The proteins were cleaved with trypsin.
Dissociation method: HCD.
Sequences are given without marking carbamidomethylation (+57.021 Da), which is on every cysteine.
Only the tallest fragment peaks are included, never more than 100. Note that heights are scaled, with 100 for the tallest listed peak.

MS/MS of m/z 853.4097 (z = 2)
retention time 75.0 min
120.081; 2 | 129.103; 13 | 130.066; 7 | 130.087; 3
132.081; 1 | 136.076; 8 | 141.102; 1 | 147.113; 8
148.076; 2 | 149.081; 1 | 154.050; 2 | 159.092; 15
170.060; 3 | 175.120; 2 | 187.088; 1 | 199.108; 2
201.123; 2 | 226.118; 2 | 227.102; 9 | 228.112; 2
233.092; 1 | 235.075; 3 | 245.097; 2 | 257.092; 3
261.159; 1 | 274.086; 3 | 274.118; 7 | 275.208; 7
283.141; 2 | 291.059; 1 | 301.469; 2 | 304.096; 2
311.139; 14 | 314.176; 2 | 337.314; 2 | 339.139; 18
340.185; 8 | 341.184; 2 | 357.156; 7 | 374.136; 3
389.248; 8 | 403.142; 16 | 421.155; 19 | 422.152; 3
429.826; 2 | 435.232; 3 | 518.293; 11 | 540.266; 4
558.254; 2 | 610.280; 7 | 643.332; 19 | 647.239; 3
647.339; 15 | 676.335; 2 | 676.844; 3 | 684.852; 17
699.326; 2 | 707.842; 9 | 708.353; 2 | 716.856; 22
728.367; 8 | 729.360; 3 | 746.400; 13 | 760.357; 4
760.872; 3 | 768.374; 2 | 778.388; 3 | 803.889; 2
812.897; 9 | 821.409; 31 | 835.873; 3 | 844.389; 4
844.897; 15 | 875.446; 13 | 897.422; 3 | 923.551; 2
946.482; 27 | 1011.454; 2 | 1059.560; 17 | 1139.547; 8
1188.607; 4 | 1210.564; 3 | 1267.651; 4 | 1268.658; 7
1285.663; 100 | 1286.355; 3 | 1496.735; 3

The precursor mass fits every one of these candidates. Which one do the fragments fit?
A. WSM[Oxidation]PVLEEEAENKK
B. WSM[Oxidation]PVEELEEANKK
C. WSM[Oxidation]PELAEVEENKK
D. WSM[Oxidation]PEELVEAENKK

C
Number of matched b and y ions: 11 for A, 10 for B, 17 for C and 13 for D.

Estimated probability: 0.99
Peaks accounted for: 129.103 y1-H2O | 130.087 y1-NH3 | 147.113 y1 | 159.092 immonium W | 199.108 PE-CO internal | 227.102 PE internal | 235.075 SM[Oxidation] internal | 245.097 M[Oxidation]P internal | 274.118 b2 | 275.208 y2 | 340.185 PEL internal | 357.156 b3-CH4SO | 374.136 M[Oxidation]PE internal | 389.248 y3 | 403.142 b3-H2O | 421.155 b3 | 518.293 y4 | 540.266 PELAE internal | 643.332 y11++ | 647.239 b5 | 647.339 y5 | 684.852 y12-CH4SO++ | 707.842 y12-H2O++ | 708.353 y12-NH3++ | 716.856 y12++ | 728.367 y13-CH4SO++ | 746.400 y6 | 760.357 y13++ | 821.409 parent-CH4SO++ | 844.389 parent-H2O++ | 844.897 parent-NH3++ | 875.446 y7 | 946.482 y8 | 1059.560 y9 | 1188.607 y10 | 1267.651 y11-H2O | 1268.658 y11-NH3 | 1285.663 y11